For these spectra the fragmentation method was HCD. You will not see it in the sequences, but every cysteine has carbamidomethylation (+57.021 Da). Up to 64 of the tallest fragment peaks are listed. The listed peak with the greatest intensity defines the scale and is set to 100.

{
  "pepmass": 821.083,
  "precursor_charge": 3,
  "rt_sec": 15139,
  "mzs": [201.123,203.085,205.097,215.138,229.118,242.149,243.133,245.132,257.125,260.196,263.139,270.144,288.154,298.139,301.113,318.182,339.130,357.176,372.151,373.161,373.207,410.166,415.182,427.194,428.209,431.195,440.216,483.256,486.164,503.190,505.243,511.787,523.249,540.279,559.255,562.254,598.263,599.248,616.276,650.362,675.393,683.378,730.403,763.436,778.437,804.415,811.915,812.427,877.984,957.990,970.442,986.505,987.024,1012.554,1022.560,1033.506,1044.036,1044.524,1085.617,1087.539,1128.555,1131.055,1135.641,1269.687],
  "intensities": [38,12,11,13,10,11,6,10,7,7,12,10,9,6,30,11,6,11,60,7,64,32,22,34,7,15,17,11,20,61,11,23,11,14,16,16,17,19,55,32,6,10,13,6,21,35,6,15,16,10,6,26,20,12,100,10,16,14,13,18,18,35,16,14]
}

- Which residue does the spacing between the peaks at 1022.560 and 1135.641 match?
  The separation is 113.081, consistent with leucine or isoleucine (L/I) at residue mass 113.084.

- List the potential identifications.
    SLSSDGCIYETLIPIRPADPEK (99%)

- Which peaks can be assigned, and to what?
  373.207,y3
812.427,y7
1022.560,y9
511.787,y9++
1135.641,y10
675.393,y12++
877.984,y15++
957.990,y16++
986.505,y17++
1044.036,y18++
1087.539,y19++
1131.055,y20++
201.123,b2
288.154,b3
270.144,b3-H2O
357.176,b4-H2O
650.362,internal PIRPAD